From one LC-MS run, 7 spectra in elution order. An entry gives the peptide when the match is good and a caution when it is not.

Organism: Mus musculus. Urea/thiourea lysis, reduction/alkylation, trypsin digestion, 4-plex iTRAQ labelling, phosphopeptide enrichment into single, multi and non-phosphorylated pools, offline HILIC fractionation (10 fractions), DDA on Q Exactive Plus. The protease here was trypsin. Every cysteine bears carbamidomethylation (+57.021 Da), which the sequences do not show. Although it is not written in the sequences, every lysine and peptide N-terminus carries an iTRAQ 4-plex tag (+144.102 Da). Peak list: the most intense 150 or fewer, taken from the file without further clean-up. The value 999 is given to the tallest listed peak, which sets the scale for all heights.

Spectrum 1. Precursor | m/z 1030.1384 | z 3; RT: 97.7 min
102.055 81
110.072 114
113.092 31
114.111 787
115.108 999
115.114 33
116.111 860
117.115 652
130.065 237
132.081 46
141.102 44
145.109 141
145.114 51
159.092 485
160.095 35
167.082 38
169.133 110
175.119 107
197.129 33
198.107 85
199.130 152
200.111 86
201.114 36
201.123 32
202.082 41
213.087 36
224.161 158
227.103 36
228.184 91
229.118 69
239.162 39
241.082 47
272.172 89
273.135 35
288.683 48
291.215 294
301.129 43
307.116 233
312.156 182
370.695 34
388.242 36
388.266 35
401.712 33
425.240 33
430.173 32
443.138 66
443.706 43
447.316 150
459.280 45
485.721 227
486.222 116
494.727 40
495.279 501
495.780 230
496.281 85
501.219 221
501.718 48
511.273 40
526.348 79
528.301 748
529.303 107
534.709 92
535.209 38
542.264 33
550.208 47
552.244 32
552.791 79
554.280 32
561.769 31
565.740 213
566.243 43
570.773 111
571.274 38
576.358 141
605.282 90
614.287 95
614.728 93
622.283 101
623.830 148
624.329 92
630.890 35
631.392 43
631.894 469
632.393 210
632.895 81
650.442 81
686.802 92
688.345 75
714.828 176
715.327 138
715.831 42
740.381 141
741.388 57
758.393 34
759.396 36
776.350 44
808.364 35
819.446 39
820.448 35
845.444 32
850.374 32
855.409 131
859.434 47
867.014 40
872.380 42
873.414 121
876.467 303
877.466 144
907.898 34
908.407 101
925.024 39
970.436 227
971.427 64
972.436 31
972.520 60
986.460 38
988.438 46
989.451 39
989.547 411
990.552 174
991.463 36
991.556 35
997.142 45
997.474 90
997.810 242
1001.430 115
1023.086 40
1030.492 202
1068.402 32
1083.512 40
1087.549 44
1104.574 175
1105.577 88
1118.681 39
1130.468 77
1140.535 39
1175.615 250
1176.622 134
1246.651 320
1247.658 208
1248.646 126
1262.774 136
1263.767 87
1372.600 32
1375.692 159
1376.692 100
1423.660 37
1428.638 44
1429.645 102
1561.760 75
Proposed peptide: RSAS[Phospho]PDDDLGSSNWEAADLGNEERK as its M+1 isotope 0.98
Share of listed intensity explained: 70%; Measured neutral mass: 3087.393 Da (M+1 peak)
Assignments:
y1: 291.215
y2: 447.316
y2(2+): 224.161
y3: 576.358
y3(2+): 288.683
y5: 819.446
y6: 876.467
y7: 989.547
y7(2+): 495.279
y8: 1104.574
y8(2+): 552.791
y9: 1175.615
y10: 1246.651
y10(2+): 623.830
y11: 1375.692
y11(2+): 688.345
y12: 1561.760
b2: 388.242
b3: 459.280
b8: 1068.402
b8(2+): 534.709
y5-NH3(2+): 401.712
y6-NH3: 859.434
y7-NH3: 972.520
y8-NH3: 1087.549
y14-NH3(2+): 873.414
b4-H3PO4: 528.301
b6-H3PO4: 740.381
b6-H3PO4(2+): 370.695
b7-H3PO4: 855.409
b8-H3PO4: 970.436
b8-H3PO4(2+): 485.721
b9-H3PO4: 1083.512
b9-H3PO4(2+): 542.264
b10-H3PO4: 1140.535
b10-H3PO4(2+): 570.773
b11-H3PO4(2+): 614.287
b13-H3PO4: 1428.638
b13-H3PO4(2+): 714.828
b15-H3PO4(2+): 872.380
b16-H3PO4(2+): 907.898
prec-H3PO4(3+): 997.142
int DL-CO: 201.123
int SN: 202.082
int PD: 213.087
int DL: 229.118
int NW-CO: 273.135
int NW: 301.129
int NWE: 430.173
int PDDD: 443.138
immonium E: 102.055
immonium W: 159.092
tag ion: 145.109
reporter: 114.111
reporter: 115.108
reporter: 115.114
reporter: 116.111
reporter: 117.115
immonium W 13C: 160.095
b8-H3PO4(2+) 13C: 486.222
y7(2+) 13C: 495.780
y7(2+) 13C2: 496.281
b4-H3PO4 13C: 529.303
b8(2+) 13C: 535.209
b10-H3PO4(2+) 13C: 571.274
y10(2+) 13C: 624.329
b13-H3PO4(2+) 13C: 715.327
b13-H3PO4(2+) 13C2: 715.831
b6-H3PO4 13C: 741.388
y5 13C: 820.448
y6 13C: 877.466
b16-H3PO4(2+) 13C: 908.407
y7 13C: 990.552
y7 13C2: 991.556
prec-H3PO4(3+) 13C: 997.474
prec-H3PO4(3+) 13C2: 997.810
y8 13C: 1105.577
y9 13C: 1176.622
y10 13C: 1247.658
y11 13C: 1376.692
b13-H3PO4 13C: 1429.645

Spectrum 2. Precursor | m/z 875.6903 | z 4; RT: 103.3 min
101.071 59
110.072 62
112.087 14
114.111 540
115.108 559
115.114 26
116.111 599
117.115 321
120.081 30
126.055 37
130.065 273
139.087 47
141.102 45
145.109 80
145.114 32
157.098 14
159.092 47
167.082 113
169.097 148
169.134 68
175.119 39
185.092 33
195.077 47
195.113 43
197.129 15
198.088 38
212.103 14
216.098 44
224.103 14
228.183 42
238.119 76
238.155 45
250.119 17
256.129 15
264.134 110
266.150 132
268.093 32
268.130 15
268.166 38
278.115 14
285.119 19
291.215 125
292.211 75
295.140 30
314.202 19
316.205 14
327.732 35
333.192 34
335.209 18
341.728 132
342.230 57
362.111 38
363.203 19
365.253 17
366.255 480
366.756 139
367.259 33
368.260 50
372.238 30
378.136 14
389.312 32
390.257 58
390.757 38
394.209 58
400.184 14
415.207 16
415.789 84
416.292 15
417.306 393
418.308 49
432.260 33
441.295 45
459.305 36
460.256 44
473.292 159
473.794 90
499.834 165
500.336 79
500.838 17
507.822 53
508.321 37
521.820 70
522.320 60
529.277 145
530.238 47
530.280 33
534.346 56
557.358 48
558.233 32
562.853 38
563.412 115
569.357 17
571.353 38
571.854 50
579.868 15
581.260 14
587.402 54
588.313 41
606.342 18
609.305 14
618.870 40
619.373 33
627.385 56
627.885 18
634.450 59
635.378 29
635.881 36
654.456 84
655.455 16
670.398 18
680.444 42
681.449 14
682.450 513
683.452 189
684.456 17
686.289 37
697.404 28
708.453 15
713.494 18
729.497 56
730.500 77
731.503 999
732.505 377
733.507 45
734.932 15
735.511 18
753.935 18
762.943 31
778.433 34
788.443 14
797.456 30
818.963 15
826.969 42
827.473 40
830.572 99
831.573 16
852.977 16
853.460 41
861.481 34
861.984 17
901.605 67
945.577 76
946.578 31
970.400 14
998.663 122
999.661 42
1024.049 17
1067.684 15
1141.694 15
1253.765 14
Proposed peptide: KPPAPPS[Phospho]PVQSQS[Phospho]PSTNWS[Phospho]PAVPAKK 0.80; alternatively KPPAPPS[Phospho]PVQS[Phospho]QSPSTNWS[Phospho]PAVPAKK 0.10
Measured neutral mass: 3498.732 Da
Assignments for the first candidate:
y1: 291.215
y2: 563.412
y3: 634.450
y4: 731.503
y4(2+): 366.255
y5: 830.572
y5(2+): 415.789
y6: 901.605
y7: 998.663
y7(2+): 499.834
b1: 417.306
b4: 682.450
b4(2+): 341.728
b5(2+): 390.257
y4-H2O: 713.494
y8-H3PO4: 1067.684
y8-H3PO4(2+): 534.346
y9-H3PO4: 1253.765
y9-H3PO4(2+): 627.385
y11-H3PO4(2+): 734.932
y13-H3PO4(2+): 826.969
b7-H3PO4: 945.577
b7-H3PO4(2+): 473.292
b8-H3PO4(2+): 521.820
b9-H3PO4: 1141.694
b9-H3PO4(2+): 571.353
b10-H3PO4(2+): 635.378
a1: 389.312
a4: 654.456
int PA-CO: 141.102
int PS-CO: 157.098
int PS-H2O: 167.082
int PA: 169.097
int PV-CO: 169.134
int PS: 185.092
int PP: 195.113
int PV: 197.129
int QS-H2O: 198.088
int QS: 216.098
int PPA: 266.150
int PAV: 268.166
int PPS[Phospho]: 362.111
int PPAP: 363.203
int PSTN: 400.184
int PAK: 441.295
int PPAPP: 460.256
int PPS[Phospho]PV: 558.233
int PPS[Phospho]PVQ: 686.289
int PAVPAK: 708.453
immonium Q: 101.071
immonium W: 159.092
tag ion: 145.109
reporter: 114.111
reporter: 115.108
reporter: 115.114
reporter: 116.111
reporter: 117.115
b4(2+) 13C: 342.230
y4(2+) 13C: 366.756
y4(2+) 13C2: 367.259
b5(2+) 13C: 390.757
y5(2+) 13C: 416.292
b1 13C: 418.308
b7-H3PO4(2+) 13C: 473.794
y7(2+) 13C: 500.336
y7(2+) 13C2: 500.838
b8-H3PO4(2+) 13C: 522.320
b9-H3PO4(2+) 13C: 571.854
y9-H3PO4(2+) 13C: 627.885
b10-H3PO4(2+) 13C: 635.881
a4 13C: 655.455
b4 13C: 683.452
b4 13C2: 684.456
y4 13C: 732.505
y4 13C2: 733.507
y13-H3PO4(2+) 13C: 827.473
y5 13C: 831.573
b7-H3PO4 13C: 946.578
y7 13C: 999.661

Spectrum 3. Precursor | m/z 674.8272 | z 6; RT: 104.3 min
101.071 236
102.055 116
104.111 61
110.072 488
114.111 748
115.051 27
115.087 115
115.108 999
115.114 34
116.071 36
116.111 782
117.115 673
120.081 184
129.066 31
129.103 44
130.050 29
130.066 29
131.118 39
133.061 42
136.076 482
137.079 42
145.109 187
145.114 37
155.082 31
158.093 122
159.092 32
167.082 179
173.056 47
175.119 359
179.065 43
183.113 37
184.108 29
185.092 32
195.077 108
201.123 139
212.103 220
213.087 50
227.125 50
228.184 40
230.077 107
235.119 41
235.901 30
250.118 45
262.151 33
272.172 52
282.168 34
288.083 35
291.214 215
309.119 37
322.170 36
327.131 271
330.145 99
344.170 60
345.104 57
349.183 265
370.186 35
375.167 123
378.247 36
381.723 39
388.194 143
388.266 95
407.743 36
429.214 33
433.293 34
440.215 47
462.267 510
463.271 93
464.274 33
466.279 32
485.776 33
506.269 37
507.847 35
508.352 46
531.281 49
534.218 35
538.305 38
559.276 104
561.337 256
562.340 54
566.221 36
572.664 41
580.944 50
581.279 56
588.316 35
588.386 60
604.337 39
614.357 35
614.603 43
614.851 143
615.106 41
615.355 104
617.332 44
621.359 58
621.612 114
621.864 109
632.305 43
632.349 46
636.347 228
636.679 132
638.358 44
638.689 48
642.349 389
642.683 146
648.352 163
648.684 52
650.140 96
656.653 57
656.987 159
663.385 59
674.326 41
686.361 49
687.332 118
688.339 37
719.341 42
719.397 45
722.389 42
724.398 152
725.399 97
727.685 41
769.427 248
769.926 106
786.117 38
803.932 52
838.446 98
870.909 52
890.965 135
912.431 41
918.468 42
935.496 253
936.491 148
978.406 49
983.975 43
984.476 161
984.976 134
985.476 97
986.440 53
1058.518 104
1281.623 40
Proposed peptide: HGGYQPSDEHKTDLNPDNLQGGDDLDPNYVLSSR as its M+2 isotope 0.80; alternatively HGGYQPSDEHKTDLNPDN[Deamidated]LQGGDDLDPNYVLSSR as its M+1 isotope 0.10
Measured neutral mass: 4042.920 Da (M+2 peak)
Assignments for the first candidate:
y1: 175.119
y2: 262.151
y3: 349.183
y4: 462.267
y5: 561.337
y6: 724.398
y7: 838.446
y8: 935.496
b1: 282.168
b4: 559.276
b5: 687.332
b5(2+): 344.170
b8: 986.440
b13(2+): 870.909
b13(3+): 580.944
b15(2+): 984.476
b15(3+): 656.653
y1-NH3: 158.093
y8-NH3: 918.468
a4: 531.281
int GGD: 230.077
int GDD: 288.083
int NPD: 327.131
int GGDD: 345.104
int PNY: 375.167
int DLNP: 440.215
int PSDEH: 566.221
immonium Q: 101.071
immonium E: 102.055
immonium H: 110.072
immonium Y: 136.076
tag ion: 145.109
reporter: 114.111
reporter: 115.108
reporter: 115.114
reporter: 116.111
reporter: 117.115
immonium Y 13C: 137.079
y4 13C: 463.271
y4 13C2: 464.274
y5 13C: 562.340
b13(3+) 13C: 581.279
b15(3+) 13C: 656.987
b5 13C: 688.339
y6 13C: 725.399
y8 13C: 936.491
b15(2+) 13C: 984.976
b15(2+) 13C2: 985.476

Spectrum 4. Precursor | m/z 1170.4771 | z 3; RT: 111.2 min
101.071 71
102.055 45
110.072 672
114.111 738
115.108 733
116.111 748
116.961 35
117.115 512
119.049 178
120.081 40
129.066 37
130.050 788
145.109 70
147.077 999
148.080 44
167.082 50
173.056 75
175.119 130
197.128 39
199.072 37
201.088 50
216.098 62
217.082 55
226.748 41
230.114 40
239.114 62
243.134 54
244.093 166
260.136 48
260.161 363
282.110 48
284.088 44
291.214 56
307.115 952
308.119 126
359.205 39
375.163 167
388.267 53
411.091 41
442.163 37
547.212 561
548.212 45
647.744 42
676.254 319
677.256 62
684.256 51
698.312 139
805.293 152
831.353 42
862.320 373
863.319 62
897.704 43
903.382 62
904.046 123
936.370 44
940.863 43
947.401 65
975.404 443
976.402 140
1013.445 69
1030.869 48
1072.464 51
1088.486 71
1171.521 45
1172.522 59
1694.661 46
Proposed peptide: DDGDEEGLLT[Phospho]HSEEELEHSQDTDAEDGALQ as its M+1 isotope 0.45; alternatively DDGDEEGLLTHS[Phospho]EEELEHSQDTDAEDGALQ as its M+1 isotope 0.40
Measured neutral mass: 3508.409 Da (M+1 peak)
Assignments for the first candidate:
y1: 147.077
y2: 260.161
b1: 260.136
b2: 375.163
b4: 547.212
b5: 676.254
b6: 805.293
b7: 862.320
b8: 975.404
b9: 1088.486
b15(2+): 940.863
y1-H2O: 129.066
y1-NH3: 130.050
y2-NH3: 243.134
b12-H3PO4(2+): 698.312
a8: 947.401
int DG: 173.056
int SE-H2O: 199.072
int AE: 201.088
int SQ: 216.098
int SE: 217.082
int QD: 244.093
immonium Q: 101.071
immonium E: 102.055
immonium H: 110.072
tag ion: 145.109
reporter: 114.111
reporter: 115.108
reporter: 116.111
reporter: 117.115
y1 13C: 148.080
b4 13C: 548.212
b5 13C: 677.256
b7 13C: 863.319
b8 13C: 976.402

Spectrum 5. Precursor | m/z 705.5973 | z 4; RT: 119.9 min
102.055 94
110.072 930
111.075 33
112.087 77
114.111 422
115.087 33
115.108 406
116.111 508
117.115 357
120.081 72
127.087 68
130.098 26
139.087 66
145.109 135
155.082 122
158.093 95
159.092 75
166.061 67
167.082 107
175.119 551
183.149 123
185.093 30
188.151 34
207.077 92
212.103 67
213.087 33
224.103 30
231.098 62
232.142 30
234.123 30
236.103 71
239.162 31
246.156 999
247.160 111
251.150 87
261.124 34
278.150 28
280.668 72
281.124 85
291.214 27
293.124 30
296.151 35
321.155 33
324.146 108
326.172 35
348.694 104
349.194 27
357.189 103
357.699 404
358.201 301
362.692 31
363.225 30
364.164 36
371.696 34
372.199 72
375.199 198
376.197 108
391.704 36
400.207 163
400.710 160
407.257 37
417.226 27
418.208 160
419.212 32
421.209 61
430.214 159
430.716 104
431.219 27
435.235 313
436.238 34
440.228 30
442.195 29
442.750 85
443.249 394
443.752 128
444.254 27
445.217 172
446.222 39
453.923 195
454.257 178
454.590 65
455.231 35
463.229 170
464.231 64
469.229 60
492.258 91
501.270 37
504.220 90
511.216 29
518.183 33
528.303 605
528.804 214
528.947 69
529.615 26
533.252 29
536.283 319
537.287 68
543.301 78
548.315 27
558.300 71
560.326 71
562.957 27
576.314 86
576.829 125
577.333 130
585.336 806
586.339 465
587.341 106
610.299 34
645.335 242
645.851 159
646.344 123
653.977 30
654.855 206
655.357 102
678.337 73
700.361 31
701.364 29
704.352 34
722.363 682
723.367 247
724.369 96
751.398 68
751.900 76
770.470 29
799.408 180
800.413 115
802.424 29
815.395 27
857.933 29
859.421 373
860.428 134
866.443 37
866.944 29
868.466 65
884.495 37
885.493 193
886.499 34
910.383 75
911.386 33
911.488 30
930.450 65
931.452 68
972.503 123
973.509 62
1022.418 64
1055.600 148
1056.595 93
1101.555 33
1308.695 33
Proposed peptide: ATSRPIN[Deamidated]LGPS[Phospho]SPNTEIHWTPYR 0.90
Precursor mass error: +1.4 ppm; Share of listed intensity explained: 55%; Measured neutral mass: 2818.360 Da
Assignments:
y1: 175.119
y3: 435.235
y4: 536.283
y5: 722.363
y6: 859.421
y6(2+): 430.214
y7: 972.503
y8: 1101.555
b4: 560.326
b4(2+): 280.668
b6: 770.470
b7: 885.493
b7(2+): 443.249
b9: 1055.600
b9(2+): 528.303
b10(2+): 576.829
y1-NH3: 158.093
y2-NH3: 321.155
y3-H2O: 417.226
y3-NH3: 418.208
y6-H2O(2+): 421.209
b4-NH3: 543.301
b7-NH3: 868.466
b12-H3PO4: 1308.695
b12-H3PO4(2+): 654.855
a1: 188.151
int GP-CO: 127.087
int GP: 155.082
int SP-H2O: 167.082
int SP: 185.093
int PN: 212.103
int TE-H2O: 213.087
int TE: 231.098
int IH: 251.150
int PY: 261.124
int HW-CO: 296.151
int HW: 324.146
int PIN[Deamidated]: 326.172
int PNTE: 442.195
immonium E: 102.055
immonium H: 110.072
immonium R-NH3: 112.087
immonium W: 159.092
tag ion: 145.109
reporter: 114.111
reporter: 115.108
reporter: 116.111
reporter: 117.115
immonium H 13C: 111.075
y3-NH3 13C: 419.212
y6(2+) 13C: 430.716
y6(2+) 13C2: 431.219
y3 13C: 436.238
b7(2+) 13C: 443.752
b7(2+) 13C2: 444.254
b9(2+) 13C: 528.804
y4 13C: 537.287
b10(2+) 13C: 577.333
b12-H3PO4(2+) 13C: 655.357
y5 13C: 723.367
y5 13C2: 724.369
y6 13C: 860.428
b7 13C: 886.499
y7 13C: 973.509
b9 13C: 1056.595

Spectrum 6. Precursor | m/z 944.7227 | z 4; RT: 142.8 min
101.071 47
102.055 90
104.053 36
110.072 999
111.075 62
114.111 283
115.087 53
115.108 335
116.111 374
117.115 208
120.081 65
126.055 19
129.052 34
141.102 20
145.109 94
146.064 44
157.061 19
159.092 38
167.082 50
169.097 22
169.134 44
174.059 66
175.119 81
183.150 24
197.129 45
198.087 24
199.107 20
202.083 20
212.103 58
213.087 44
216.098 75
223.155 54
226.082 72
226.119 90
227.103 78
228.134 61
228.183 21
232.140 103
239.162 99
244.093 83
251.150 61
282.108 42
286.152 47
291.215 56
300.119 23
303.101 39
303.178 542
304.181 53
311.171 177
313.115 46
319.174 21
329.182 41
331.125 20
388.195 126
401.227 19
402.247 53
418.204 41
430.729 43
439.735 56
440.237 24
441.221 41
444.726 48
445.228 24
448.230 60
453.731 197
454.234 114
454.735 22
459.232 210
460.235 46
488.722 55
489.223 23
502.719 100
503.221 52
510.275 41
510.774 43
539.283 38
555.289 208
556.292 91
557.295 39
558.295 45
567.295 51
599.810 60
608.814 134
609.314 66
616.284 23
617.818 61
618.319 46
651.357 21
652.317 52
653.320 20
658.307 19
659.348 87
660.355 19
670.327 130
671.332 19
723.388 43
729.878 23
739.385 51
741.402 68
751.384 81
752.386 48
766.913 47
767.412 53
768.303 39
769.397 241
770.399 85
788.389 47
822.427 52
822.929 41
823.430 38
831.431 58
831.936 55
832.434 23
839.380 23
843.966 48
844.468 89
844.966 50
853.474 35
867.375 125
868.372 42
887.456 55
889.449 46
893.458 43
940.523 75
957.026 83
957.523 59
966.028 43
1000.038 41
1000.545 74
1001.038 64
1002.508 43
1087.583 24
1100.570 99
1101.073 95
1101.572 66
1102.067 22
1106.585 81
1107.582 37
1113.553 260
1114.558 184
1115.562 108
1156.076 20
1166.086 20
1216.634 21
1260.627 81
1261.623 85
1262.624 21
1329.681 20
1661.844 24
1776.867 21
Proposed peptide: SSS[Phospho]APNVHINTIEPVNIDEKFPEVELQDQR as its M+2 isotope 0.95
Share of listed intensity explained: 70%; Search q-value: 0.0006; Measured neutral mass: 3774.862 Da (M+2 peak)
Assignments:
y1: 175.119
y2: 303.178
y3: 418.204
y5: 659.348
y6: 788.389
y7: 887.456
y9: 1113.553
y10: 1260.627
y11(2+): 766.913
y12: 1661.844
y12(2+): 831.431
y13: 1776.867
y15(2+): 1002.508
y17(2+): 1100.570
y27(4+): 822.929
b1: 232.140
b2: 319.174
b6: 768.303
b7: 867.375
b8(2+): 502.719
b10(2+): 616.284
y2-NH3: 286.152
y12-H2O(2+): 822.427
y18-H2O(2+): 1156.076
b3-H3PO4: 388.195
b4-H3PO4: 459.232
b6-H3PO4: 670.327
b7-H3PO4: 769.397
b8-H3PO4(2+): 453.731
b9-H3PO4(2+): 510.275
b10-H3PO4(2+): 567.295
b11-H3PO4(2+): 617.818
a7: 839.380
int AP-CO: 141.102
int AP: 169.097
int PV-CO: 169.134
int PV: 197.129
int NT-H2O: 198.087
int EP-CO: 199.107
int PN: 212.103
int NT: 216.098
int HI-CO: 223.155
int EP: 227.103
int IN: 228.134
int QD: 244.093
int HI: 251.150
int PNV: 311.171
int INT: 329.182
int EK: 402.247
int PNVH: 448.230
int PVNID: 539.283
immonium Q: 101.071
immonium E: 102.055
immonium H: 110.072
immonium F: 120.081
tag ion: 145.109
reporter: 114.111
reporter: 115.108
reporter: 116.111
reporter: 117.115
immonium H 13C: 111.075
y2 13C: 304.181
b8-H3PO4(2+) 13C: 454.234
b8-H3PO4(2+) 13C2: 454.735
b4-H3PO4 13C: 460.235
b8(2+) 13C: 503.221
b9-H3PO4(2+) 13C: 510.774
b11-H3PO4(2+) 13C: 618.319
y5 13C: 660.355
b6-H3PO4 13C: 671.332
y11(2+) 13C: 767.412
b7-H3PO4 13C: 770.399
y12(2+) 13C: 831.936
y12(2+) 13C2: 832.434
b7 13C: 868.372
y17(2+) 13C: 1101.073
y17(2+) 13C2: 1101.572
y17(2+) 13C3: 1102.067
y9 13C: 1114.558
y9 13C2: 1115.562
y10 13C: 1261.623
y10 13C2: 1262.624

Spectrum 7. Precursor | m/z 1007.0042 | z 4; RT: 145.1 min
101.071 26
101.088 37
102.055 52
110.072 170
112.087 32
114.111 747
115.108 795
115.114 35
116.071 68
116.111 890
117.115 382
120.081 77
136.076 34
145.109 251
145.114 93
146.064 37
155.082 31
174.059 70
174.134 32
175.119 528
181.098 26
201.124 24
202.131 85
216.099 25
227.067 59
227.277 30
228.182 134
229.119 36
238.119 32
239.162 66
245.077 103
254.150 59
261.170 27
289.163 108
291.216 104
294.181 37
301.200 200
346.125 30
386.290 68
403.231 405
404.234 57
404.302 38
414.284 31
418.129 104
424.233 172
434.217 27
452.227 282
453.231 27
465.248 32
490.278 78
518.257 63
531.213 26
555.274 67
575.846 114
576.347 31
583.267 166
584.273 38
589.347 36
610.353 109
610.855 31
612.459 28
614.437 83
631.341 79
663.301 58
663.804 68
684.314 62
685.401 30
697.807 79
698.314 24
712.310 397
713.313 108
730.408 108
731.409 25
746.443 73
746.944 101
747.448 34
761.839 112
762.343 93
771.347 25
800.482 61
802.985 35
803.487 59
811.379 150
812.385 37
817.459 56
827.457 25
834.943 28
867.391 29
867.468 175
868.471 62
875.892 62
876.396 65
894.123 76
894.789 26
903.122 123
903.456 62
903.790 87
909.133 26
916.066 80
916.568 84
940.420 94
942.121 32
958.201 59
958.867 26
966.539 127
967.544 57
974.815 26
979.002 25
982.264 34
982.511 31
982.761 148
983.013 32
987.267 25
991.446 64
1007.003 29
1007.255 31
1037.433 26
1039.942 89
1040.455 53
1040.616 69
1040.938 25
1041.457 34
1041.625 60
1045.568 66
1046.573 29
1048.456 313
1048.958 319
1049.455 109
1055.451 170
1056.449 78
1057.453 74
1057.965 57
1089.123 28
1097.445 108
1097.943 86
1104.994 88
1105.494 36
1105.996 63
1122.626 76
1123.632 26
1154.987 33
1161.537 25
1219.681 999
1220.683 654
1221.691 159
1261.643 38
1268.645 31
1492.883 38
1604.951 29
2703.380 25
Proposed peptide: GSYMEVEDNRS[Phospho]QVETEDLILKPGVVHVIDIDR as its M+1 isotope 0.98
Share of listed intensity explained: 78%; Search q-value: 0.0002; Measured neutral mass: 4023.988 Da (M+1 peak)
Assignments:
y1: 175.119
y3: 403.231
y4: 518.257
y5: 631.341
y6: 730.408
y7: 867.468
y8: 966.539
y10: 1122.626
y11: 1219.681
y12(2+): 746.443
y13: 1604.951
y13(2+): 802.985
y15(2+): 916.066
b1: 202.131
b2: 289.163
b3: 452.227
b4: 583.267
b5: 712.310
b6: 811.379
b7: 940.420
b8: 1055.451
b10(2+): 663.301
b17(2+): 1097.445
b3-H2O: 434.217
b8-H2O: 1037.433
b11-H3PO4(2+): 697.807
b12-H3PO4(2+): 761.839
b14-H3PO4(2+): 875.892
b17-H3PO4(2+): 1048.456
b18-H3PO4(2+): 1104.994
b19-H3PO4(2+): 1161.537
a1: 174.134
a2: 261.170
a3: 424.233
a4: 555.274
a5: 684.314
prec-H3PO4(4+): 982.264
int PG: 155.082
int EV-CO: 201.124
int ED-H2O: 227.067
int EV: 229.119
int ED: 245.077
int PGV: 254.150
int TED: 346.125
int LK: 386.290
int HVID: 465.248
int PGVVH: 490.278
int PGVVHV: 589.347
int LILK: 612.459
immonium Q: 101.071
immonium E: 102.055
immonium H: 110.072
immonium R-NH3: 112.087
immonium Y: 136.076
tag ion: 145.109
reporter: 114.111
reporter: 115.108
reporter: 115.114
reporter: 116.111
reporter: 117.115
y3 13C: 404.234
b3 13C: 453.231
b4 13C: 584.273
b10(2+) 13C: 663.804
b11-H3PO4(2+) 13C: 698.314
b5 13C: 713.313
y6 13C: 731.409
y12(2+) 13C: 746.944
y12(2+) 13C2: 747.448
b12-H3PO4(2+) 13C: 762.343
y13(2+) 13C: 803.487
b6 13C: 812.385
y7 13C: 868.471
b14-H3PO4(2+) 13C: 876.396
y15(2+) 13C: 916.568
y8 13C: 967.544
prec-H3PO4(4+) 13C: 982.511
b17-H3PO4(2+) 13C: 1048.958
b17-H3PO4(2+) 13C2: 1049.455
b8 13C: 1056.449
b8 13C2: 1057.453
b17(2+) 13C: 1097.943
b18-H3PO4(2+) 13C: 1105.494
b18-H3PO4(2+) 13C2: 1105.996
y10 13C: 1123.632
y11 13C: 1220.683
y11 13C2: 1221.691